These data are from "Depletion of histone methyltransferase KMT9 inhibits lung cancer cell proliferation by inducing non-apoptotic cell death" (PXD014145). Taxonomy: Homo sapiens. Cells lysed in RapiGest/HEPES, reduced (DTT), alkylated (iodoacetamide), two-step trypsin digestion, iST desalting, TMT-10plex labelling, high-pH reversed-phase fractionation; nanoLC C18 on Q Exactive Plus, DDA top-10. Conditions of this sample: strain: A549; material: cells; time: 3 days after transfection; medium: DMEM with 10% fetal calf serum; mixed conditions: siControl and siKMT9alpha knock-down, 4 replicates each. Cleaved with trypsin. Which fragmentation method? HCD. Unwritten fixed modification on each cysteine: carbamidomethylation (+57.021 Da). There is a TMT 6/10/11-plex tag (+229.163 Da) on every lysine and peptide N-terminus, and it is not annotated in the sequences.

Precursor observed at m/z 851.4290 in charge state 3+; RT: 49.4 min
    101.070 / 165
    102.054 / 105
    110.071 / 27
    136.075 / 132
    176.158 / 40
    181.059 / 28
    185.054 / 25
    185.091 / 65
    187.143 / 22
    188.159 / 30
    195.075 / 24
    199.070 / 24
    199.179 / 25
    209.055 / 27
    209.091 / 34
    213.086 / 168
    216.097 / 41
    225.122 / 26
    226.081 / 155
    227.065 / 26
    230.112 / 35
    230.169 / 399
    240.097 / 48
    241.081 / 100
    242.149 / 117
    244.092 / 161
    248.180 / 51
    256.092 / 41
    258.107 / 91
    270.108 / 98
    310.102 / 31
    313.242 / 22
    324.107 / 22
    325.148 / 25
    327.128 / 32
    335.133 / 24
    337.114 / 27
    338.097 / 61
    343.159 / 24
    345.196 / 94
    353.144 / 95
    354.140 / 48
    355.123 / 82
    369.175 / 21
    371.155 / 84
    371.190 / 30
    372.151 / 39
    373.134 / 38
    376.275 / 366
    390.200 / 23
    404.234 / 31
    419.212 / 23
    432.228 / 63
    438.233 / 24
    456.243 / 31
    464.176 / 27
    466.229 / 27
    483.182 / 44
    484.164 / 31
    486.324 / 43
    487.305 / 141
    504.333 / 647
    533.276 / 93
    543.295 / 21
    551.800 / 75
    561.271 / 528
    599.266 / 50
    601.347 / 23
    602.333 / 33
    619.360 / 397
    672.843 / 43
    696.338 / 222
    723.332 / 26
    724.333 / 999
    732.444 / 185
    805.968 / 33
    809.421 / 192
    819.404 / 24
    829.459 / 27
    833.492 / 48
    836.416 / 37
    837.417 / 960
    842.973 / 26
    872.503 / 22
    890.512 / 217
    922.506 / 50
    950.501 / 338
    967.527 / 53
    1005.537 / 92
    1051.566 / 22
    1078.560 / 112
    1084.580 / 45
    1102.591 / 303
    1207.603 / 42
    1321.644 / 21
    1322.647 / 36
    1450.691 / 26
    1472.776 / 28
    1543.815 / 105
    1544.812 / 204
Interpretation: DSEYLLQENEPDGTLDQK [0.99]
Molecular formula: C104[13C]8H176N24[15N]2O41
Calculated monoisotopic mass: 2551.2695 Da
Mass error: -1.7 ppm
Matched intensity: 82%
Backbone bonds with an ion: 17 of 17
Species: Homo sapiens
Peak assignments: y1 376.275, y2 504.333, y3 619.360, y4 732.444, y5 833.492, y6 890.512, y7 1005.537, y8 1102.591, y8^2 551.800, b1 345.196, b2 432.228, b3 561.271, b4 724.333, b5 837.417, b6 950.501, b7 1078.560, b8 1207.603, b9 1321.644, b10 1450.691, y2-H2O 486.324, y2-NH3 487.305, y3-H2O 601.347, y3-NH3 602.333, y6-H2O 872.503, y8-H2O 1084.580, b5-H2O 819.404, a2 404.234, a3 533.276, a4 696.338, a5 809.421, a6 922.506, int PD-CO 185.091, int PD 213.086, int EN-CO 216.097, int EN-H2O 226.081, int QE-CO 230.112, int QE-H2O 240.097, int LQ 242.149, int EN 244.092, int QE 258.107, int PDG 270.108, int QEN-H2O 354.140, int ENE-H2O 355.123, int PDGT 371.155, int LQE 371.190, int QEN 372.151, int ENE 373.134, int PDGTLD 599.266, Imm-Q 101.070, Imm-E 102.054, Imm-Y 136.075, cleaved tag 230.169